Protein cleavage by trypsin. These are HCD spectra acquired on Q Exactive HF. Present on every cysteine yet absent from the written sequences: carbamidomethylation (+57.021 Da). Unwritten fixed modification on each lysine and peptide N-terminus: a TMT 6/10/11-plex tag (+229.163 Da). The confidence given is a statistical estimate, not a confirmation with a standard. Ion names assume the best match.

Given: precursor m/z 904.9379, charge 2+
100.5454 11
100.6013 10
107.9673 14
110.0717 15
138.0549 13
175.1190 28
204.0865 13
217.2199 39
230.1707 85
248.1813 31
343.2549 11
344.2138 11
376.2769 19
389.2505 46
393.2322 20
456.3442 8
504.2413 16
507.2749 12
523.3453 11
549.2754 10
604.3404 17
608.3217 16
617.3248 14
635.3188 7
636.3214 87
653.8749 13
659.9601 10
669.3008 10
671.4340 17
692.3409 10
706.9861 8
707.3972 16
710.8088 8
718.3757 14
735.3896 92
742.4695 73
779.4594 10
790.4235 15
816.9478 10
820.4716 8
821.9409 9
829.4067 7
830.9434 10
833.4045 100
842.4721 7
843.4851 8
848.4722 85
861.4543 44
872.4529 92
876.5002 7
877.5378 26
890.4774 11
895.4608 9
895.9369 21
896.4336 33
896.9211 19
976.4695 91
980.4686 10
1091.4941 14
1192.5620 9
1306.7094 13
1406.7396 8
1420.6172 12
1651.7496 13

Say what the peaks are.
175.1190 is y1 +R, 389.2505 is y3 +LT, 635.3188 is y5 +MD, 692.3409 is y6 +G, 829.4067 is y7 +H, 976.4695 is y8 +F, 1091.4941 is y9 +N[+0.9840], 344.2138 is b1 +N, 504.2413 is b2 +C, 617.3248 is b3 +L, 718.3757 is b4 +T, 833.4045 is b5 +N[+0.9840], 980.4686 is b6 +F, 1420.6172 is b10, 710.8088 is b10++, 895.9369 is precursor-H2O++, 110.0717 is Imm-H, 230.1707 is intact tag, 896.4336 is precursor-H2O++ isotope

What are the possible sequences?
NCLTN[+0.9840]FHGMDLTR
Estimated confidence: very high, 99%
Competing matches: -

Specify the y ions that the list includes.
y1, y3, y5, y6, y7, y8 and y9.

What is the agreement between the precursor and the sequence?
The m/z calculates to 904.9347, so the error is +3.5 ppm.

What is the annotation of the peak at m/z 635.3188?
The peak at m/z 635.3188 comes from y5, that is, the last 5 residues (MDLTR), charge 1+.